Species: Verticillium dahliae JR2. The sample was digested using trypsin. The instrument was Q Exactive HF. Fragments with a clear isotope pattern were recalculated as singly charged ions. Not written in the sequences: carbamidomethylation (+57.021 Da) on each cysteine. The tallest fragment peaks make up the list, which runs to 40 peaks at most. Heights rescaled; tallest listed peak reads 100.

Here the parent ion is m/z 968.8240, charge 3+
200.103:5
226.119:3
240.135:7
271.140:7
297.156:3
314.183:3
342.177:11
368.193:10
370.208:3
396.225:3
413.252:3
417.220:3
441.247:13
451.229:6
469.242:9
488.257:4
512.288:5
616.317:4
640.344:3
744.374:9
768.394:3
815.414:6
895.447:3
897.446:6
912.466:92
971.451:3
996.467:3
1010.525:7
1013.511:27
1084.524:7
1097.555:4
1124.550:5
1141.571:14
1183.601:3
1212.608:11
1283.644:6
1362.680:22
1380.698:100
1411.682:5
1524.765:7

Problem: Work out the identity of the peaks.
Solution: y4 417.220; y5 +A 488.257; y6 +Q 616.317; y8 +GA 744.374; y9 +A 815.414; y10 +P 912.466; y11 +T 1013.511; y12 +Q 1141.571; y13 +A 1212.608; y14 +A 1283.644; y15 +P 1380.698; b3 +GAA 200.103; b4 +A 271.140; b5 +A 342.177; b6 +V 441.247; b7 +A 512.288; b8 +Q 640.344; b9 +Q 768.394; b10 +E 897.446; b11 +L 1010.525; b12 +S 1097.555; b15 +EAN 1411.682; b16 +I 1524.765; y12-NH3 1124.550; y15-H2O 1362.680; a5 314.183; a6 413.252; int PAG 226.119; int PAA 240.135; int PAGA 297.156; int PAAQ 368.193; int AVAQ 370.208; int ANIP 396.225; int PAAQT 469.242

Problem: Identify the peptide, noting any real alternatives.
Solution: GAAAAVAQQELSEANIPAAQTPAGAQAGGQR (high)

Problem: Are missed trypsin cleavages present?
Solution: Missed sites: 0.